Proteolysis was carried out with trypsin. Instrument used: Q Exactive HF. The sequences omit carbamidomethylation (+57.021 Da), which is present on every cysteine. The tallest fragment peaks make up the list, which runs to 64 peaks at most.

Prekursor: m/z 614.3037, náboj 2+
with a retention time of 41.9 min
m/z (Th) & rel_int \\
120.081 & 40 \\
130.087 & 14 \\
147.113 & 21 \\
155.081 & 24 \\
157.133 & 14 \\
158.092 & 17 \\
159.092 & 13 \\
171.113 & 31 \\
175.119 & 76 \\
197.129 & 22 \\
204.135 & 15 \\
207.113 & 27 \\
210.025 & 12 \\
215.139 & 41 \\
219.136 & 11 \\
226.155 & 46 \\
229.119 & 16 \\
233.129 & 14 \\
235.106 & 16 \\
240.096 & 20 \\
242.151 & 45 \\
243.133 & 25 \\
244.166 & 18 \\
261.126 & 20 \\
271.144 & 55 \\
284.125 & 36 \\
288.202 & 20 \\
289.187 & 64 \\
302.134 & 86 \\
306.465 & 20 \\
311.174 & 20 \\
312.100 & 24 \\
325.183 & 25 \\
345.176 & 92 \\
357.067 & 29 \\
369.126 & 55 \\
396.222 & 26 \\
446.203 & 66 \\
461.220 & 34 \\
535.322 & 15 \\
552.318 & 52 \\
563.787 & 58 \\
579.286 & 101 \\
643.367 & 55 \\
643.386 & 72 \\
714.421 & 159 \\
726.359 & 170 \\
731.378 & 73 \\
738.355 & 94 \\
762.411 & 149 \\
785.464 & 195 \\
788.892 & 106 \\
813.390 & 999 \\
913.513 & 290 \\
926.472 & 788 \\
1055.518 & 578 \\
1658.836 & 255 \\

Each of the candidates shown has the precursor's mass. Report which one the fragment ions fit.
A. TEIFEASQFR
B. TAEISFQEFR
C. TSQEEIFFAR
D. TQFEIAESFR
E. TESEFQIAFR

Best fit: B
Matched b and y fragment ions: 2 for A, 8 for B, 2 for C, 2 for D and 2 for E.

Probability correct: 99%
Peak labels: 175.119 = y1, 579.286 = y4, 726.359 = y5, 813.390 = y6, 926.472 = y7, 1055.518 = y8, 563.787 = y9^2, 302.134 = b3, 158.092 = y1-NH3, 155.081 = b2-H2O, 284.125 = b3-H2O, 207.113 = internal SF-CO, 215.139 = internal EI-CO, 235.106 = internal SF, 243.133 = internal EI, 120.081 = imm F